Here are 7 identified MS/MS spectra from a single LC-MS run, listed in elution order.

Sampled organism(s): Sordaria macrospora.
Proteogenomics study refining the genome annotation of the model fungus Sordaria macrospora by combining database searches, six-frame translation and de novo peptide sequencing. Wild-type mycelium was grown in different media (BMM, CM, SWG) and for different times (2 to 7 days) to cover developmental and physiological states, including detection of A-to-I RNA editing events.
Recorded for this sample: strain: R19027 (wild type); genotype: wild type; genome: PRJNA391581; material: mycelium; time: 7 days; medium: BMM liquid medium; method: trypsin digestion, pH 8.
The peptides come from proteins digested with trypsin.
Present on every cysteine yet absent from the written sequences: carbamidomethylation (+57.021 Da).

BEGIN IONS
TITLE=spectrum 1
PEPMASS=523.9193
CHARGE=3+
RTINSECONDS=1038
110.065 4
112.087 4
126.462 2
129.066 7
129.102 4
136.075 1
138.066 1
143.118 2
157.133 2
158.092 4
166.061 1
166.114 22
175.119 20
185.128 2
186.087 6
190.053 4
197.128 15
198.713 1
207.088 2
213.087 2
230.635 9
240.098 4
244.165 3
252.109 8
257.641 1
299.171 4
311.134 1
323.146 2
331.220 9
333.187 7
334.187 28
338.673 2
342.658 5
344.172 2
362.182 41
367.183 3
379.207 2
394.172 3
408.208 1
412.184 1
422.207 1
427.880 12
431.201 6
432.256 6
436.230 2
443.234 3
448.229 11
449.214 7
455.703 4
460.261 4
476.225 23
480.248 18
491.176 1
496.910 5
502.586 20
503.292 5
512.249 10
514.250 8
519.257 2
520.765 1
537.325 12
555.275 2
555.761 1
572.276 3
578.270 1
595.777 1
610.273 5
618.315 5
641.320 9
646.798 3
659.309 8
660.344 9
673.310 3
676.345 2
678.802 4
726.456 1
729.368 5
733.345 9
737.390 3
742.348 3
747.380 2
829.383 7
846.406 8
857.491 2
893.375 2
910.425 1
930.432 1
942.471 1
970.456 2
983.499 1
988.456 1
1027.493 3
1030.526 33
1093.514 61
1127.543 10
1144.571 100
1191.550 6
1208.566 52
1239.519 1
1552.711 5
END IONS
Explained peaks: y1 +R 175.12, y2 +R 331.22, y2^2 166.11, y3 +E 460.26, y3^2 230.64, y5 +SE 676.35, y5^2 338.67, y6^2 +M[+15.9949] 412.18, y7^2 +S 455.70, y8^2 +L 512.25, y10 +NA 1208.57, y11^2 +H 673.31, y11^3 449.21, b3 +[-17.0265]-QIH 362.18, b4 +N 476.23, b6 +AL 660.34, b7 +S 747.38, b11 1239.52, y1-NH3 158.09, y3-NH3 443.23, y4-NH3 572.28, y5-NH3 659.31, y7-CH4SO 846.41, y7-NH3 893.38, y8-CH4SO^2 480.25, y9-CH4SO 1030.53, y10-CH4SO 1144.57, y10-NH3 1191.55, y10-H2O^2 595.78, y11-CH4SO^2 641.32, b3-H2O 344.17, b7-H2O 729.37, a2 197.13, a3 334.19, a4 448.23, precursor-CH4SO^3 502.59, internal NAL 299.17, internal HNA 323.15, internal IHNA 436.23, immonium R-NH3 112.09
Top candidate: [-17.0265]-QIHNALSM[+15.9949]SEERR
Probability: 0.99
Other candidates: nothing close
Mods: cyclisation to pyroglutamate on the N-terminus and oxidation on M8 | Calculated mass: 1568.7365 Da | Share of listed intensity explained: 65%

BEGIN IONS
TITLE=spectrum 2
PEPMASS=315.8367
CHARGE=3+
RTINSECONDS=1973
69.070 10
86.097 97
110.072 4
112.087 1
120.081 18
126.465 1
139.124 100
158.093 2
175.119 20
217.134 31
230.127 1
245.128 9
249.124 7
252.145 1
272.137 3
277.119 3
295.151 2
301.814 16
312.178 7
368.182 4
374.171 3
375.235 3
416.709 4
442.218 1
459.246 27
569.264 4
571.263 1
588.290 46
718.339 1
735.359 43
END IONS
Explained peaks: y1 +R 175.12, y2 +H 312.18, y3 +F 459.25, y3^2 230.13, y4 +E 588.29, y5 +F 735.36, y5^2 368.18, y6^2 +P 416.71, y1-NH3 158.09, y2-NH3 295.15, y3-NH3 442.22, y4-NH3 571.26, internal PF-CO 217.13, internal PF 245.13, internal FE-CO 249.12, internal FE 277.12, internal PFE 374.17, immonium L/I 86.10, immonium H 110.07, immonium R-NH3 112.09, immonium F 120.08
Top candidate: IPFEFHR
Probability: 0.99
Other candidates: nothing close
Mods: none | Calculated mass: 944.4868 Da | Share of listed intensity explained: 70%

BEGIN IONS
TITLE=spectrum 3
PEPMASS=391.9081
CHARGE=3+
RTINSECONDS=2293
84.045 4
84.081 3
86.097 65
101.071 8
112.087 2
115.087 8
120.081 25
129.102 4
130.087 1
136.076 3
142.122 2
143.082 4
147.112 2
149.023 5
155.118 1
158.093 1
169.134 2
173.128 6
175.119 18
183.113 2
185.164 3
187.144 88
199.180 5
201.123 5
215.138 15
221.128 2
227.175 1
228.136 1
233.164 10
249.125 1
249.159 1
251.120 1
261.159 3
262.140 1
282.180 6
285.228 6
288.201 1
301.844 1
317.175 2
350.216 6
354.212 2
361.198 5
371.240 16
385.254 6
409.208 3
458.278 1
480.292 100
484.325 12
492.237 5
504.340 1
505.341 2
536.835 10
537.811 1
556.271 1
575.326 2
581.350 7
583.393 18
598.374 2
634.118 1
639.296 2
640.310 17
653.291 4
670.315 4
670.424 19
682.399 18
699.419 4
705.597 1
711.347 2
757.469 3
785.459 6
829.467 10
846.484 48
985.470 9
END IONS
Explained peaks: y1 +R 175.12, y2 +L 288.20, y3 +P 385.25, y5 +GR 598.37, y6 +T 699.42, y6^2 350.22, y7 +F 846.48, y8^2 +I 480.29, y9^2 +L 536.84, b2 +TL 215.14, y1-NH3 158.09, y5-NH3 581.35, y6-NH3 682.40, y7-NH3 829.47, a2 187.14, internal LI-CO 199.18, internal FT-CO 221.13, internal LI 227.18, internal IF-CO 233.16, internal FT 249.13, internal IF 261.16, immonium L/I 86.10, immonium R-NH3 112.09, immonium F 120.08
Top candidate: TLIFTGRPLR
Probability: 0.99
Other candidates: nothing close
Mods: none | Calculated mass: 1172.7030 Da | Share of listed intensity explained: 67%
Further peaks fit a co-eluting peptide: LSVIPVR [z=2] - b2 201.12, y3 371.24, y4 484.33, y5 583.39, y6 670.42

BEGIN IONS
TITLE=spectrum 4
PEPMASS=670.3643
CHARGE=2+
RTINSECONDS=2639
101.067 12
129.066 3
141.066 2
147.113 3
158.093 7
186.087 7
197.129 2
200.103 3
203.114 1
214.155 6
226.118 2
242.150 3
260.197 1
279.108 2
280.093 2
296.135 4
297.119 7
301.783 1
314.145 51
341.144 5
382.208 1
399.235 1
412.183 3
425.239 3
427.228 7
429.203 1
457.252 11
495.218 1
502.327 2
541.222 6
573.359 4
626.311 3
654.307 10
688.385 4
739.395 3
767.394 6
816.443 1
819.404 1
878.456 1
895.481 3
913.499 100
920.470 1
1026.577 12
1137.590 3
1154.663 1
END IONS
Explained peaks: y1 +K 147.11, y2 +L 260.20, y4 +EL 502.33, y5 +A 573.36, y6 +D 688.39, y7 +Q 816.44, y8 +P 913.50, y8^2 457.25, y9 +I 1026.58, b2 +NA 186.09, b3 +Q 314.15, b4 +I 427.23, y8-H2O 895.48, b3-H2O 296.14, b3-NH3 297.12, a2 158.09, a4 399.24, internal AQ 200.10, internal QI-CO 214.16, internal PQ 226.12, internal QI 242.15, internal PQD 341.14, internal PQDA 412.18, internal PQDAE 541.22, internal PQDAEL 654.31
Top candidate: NAQIPQDAELLK
Probability: 0.99
Other candidates: nothing close
Mods: none | Calculated mass: 1338.7143 Da | Share of listed intensity explained: 84%

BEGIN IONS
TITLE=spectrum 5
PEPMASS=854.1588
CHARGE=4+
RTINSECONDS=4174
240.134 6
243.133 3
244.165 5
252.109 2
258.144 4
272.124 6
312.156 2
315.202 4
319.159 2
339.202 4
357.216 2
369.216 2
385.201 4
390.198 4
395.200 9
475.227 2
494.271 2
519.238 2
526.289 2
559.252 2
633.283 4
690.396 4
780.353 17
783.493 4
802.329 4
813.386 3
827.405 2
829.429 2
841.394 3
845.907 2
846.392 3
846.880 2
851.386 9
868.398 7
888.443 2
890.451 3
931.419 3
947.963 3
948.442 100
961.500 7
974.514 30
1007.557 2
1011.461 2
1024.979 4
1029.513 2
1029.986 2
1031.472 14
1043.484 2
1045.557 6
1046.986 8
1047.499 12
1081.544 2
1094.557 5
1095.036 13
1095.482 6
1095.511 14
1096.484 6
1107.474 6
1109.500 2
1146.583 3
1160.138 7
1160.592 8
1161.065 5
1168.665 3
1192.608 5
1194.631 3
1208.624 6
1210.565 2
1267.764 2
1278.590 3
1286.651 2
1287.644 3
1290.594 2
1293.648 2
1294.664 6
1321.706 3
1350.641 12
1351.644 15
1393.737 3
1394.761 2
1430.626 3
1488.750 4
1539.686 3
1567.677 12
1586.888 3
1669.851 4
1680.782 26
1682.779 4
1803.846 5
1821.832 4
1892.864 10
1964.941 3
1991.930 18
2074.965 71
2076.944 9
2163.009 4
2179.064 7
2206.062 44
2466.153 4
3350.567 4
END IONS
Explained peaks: y3 +GDK 319.16, y4 +A 390.20, y5 +E 519.24, y6 +N 633.28, y7 +F 780.35, y8 +A 851.39, y9 +P 948.44, y10 +M[+15.9949] 1095.48, b3 +GDV 272.12, b4 +L 385.20, b8 868.40, b14 1430.63, b15 +H 1567.68, b16 +L 1680.78, b18 +PD 1892.86, b19 +V 1991.93, b20^2 +T 1046.99, b21 +L 2206.06, b23 +IM[+15.9949] 2466.15, y9-NH3 931.42, y10-CH4SO 1031.47, y16-CH4SO 1669.85, b20-H2O 2074.97, b21-NH3^2 1095.04, a4 357.22, internal NH 252.11, internal PDV 312.16, internal PDVTL 526.29, internal PAFNE 559.25, y10 13C 1096.48
Top candidate: GDVLMTNHPSYGGTHLPDVTLIM[+15.9949]PAFNEAGDK
Probability: 0.99
Other candidates: nothing close
Mods: oxidation on M23 | Calculated mass: 3412.6068 Da | Share of listed intensity explained: 56%

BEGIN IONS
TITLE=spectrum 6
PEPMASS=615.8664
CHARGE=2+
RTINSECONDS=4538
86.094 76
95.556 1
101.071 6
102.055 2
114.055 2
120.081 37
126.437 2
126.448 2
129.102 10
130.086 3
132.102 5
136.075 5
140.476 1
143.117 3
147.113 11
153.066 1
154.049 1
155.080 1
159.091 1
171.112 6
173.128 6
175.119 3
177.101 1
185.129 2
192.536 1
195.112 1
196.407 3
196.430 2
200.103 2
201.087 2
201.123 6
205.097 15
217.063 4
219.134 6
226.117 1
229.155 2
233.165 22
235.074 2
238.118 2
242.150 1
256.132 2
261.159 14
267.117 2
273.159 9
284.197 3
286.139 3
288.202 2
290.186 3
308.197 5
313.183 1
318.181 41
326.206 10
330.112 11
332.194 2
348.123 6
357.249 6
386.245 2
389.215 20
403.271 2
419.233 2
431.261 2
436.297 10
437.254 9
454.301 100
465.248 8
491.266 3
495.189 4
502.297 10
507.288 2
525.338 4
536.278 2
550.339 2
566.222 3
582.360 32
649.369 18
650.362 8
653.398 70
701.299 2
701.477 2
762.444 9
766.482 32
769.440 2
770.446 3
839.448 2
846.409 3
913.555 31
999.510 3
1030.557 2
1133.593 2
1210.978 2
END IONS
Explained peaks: y1 +K 147.11, y3 +PL 357.25, y4 +P 454.30, y5 +A 525.34, y6 +G 582.36, y7 +A 653.40, y8 +I 766.48, y9 +F 913.56, b2 +FG 205.10, b3 +I 318.18, b4 +F 465.25, b6 +IA 649.37, y1-H2O 129.10, y1-NH3 130.09, a2 177.10, a3 290.19, a4 437.25, internal GI-CO 143.12, internal GI 171.11, internal IA 185.13, internal PP 195.11, internal AGA 200.10, internal GAP 226.12, internal IF-CO 233.17, internal IAG 242.15, internal IF 261.16, internal PPL 308.20, internal FIA 332.19, internal FIAG 389.22, internal GIFI 431.26, immonium F 120.08
Top candidate: FGIFIAGAPPLK
Probability: 0.99
Other candidates: nothing close
Mods: none | Calculated mass: 1229.7172 Da | Share of listed intensity explained: 65%

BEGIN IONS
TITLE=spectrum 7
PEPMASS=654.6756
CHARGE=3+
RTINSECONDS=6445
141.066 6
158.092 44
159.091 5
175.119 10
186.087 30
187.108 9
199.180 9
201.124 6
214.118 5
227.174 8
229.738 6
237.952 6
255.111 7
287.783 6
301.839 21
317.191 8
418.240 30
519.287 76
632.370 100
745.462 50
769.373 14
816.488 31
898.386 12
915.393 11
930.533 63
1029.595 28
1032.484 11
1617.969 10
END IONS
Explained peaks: y1 +R 175.12, y3 +AA 317.19, y4 +T 418.24, y5 +T 519.29, y6 +L 632.37, y7 +L 745.46, y8 +A 816.49, y9 +N 930.53, y10 +V 1029.60, b2 +NA 186.09, b9 1032.48, b3-H2O 255.11, b8-H2O 915.39, a2 158.09, internal LL-CO 199.18, internal VN 214.12, internal LL 227.17, immonium W 159.09
Top candidate: NASMEWTLVNALLTTAAR
Probability: 0.99
Other candidates: nothing close
Mods: none | Calculated mass: 1961.0040 Da | Share of listed intensity explained: 85%